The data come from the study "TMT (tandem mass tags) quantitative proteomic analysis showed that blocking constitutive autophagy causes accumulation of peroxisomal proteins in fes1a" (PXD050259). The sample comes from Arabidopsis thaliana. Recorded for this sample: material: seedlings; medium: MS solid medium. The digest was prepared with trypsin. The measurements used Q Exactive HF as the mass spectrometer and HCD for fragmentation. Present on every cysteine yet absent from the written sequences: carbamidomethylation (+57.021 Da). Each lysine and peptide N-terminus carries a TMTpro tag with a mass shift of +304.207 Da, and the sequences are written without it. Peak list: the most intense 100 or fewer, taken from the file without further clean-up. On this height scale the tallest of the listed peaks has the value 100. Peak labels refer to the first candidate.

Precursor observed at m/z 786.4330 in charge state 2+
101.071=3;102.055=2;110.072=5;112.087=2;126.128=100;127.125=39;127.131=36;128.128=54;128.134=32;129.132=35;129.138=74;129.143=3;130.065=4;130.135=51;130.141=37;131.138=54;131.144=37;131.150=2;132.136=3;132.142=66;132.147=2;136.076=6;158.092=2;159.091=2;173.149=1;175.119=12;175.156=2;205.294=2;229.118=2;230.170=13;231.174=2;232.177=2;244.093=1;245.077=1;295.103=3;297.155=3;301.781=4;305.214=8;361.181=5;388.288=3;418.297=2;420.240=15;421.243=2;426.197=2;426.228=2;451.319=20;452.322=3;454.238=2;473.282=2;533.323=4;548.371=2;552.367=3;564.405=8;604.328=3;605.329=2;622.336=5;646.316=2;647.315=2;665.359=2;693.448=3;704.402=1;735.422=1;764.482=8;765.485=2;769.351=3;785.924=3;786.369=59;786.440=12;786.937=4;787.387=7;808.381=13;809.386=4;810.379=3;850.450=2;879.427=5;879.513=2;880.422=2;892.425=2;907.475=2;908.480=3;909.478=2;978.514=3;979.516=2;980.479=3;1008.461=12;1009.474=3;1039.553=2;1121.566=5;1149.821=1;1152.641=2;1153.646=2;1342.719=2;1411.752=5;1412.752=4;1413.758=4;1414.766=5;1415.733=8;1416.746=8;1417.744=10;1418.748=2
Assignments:
102.055	immonium E
126.128	tag reporter
127.125	tag reporter
127.131	tag reporter
128.128	tag reporter
128.134	tag reporter
129.132	tag reporter
129.138	tag reporter
129.143	tag reporter
130.135	tag reporter
130.141	tag reporter
131.138	tag reporter
131.144	tag reporter
131.150	tag reporter
132.136	tag reporter
132.142	tag reporter
132.147	tag reporter
305.214	tag ion
420.240	b1
421.243	b1 iso1
451.319	y1
452.322	y1 iso1
533.323	b2
564.405	y2
665.359	a3
693.448	y3
764.482	y4
765.485	y4 iso1
808.381	b4
809.386	b4 iso1
879.427	b5
879.513	y5
880.422	b5 iso1
1008.461	b6
1039.553	y6
1121.566	b7
1152.641	y7
1153.646	y7 iso1
Potential peptides:
1) DLCDAELK [0.99]
Modified residues: only the fixed ones; Elemental formula: C55[13C]14H116N12[15N]4O22S; Monoisotopic mass: 1570.8522 Da